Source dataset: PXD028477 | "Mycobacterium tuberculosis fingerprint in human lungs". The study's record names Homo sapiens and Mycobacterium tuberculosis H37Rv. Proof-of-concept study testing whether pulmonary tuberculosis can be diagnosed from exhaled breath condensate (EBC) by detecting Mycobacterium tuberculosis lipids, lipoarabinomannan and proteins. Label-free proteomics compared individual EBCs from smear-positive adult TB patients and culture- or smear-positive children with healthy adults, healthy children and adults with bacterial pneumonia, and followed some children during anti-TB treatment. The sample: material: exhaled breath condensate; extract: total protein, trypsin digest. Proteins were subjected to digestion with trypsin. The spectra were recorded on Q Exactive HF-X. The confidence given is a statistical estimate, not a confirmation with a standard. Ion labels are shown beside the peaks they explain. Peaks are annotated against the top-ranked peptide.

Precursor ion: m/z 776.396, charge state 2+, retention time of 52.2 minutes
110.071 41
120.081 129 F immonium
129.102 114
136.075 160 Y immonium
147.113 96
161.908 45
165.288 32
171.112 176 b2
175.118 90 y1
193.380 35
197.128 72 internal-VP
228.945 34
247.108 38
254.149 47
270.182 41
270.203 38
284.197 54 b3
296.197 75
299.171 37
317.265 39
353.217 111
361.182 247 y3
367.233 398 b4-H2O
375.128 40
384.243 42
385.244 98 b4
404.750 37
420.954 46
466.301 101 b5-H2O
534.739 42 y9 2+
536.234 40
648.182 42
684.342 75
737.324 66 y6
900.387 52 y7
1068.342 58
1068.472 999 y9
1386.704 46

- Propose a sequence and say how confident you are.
  AVITVPAYFNDGER, very strong, 99%

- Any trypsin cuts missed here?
  It has none.

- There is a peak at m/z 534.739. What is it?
  What appears at m/z 534.739 is y9 2+, namely the last 9 residues (PAYFNDGER), charge 2+.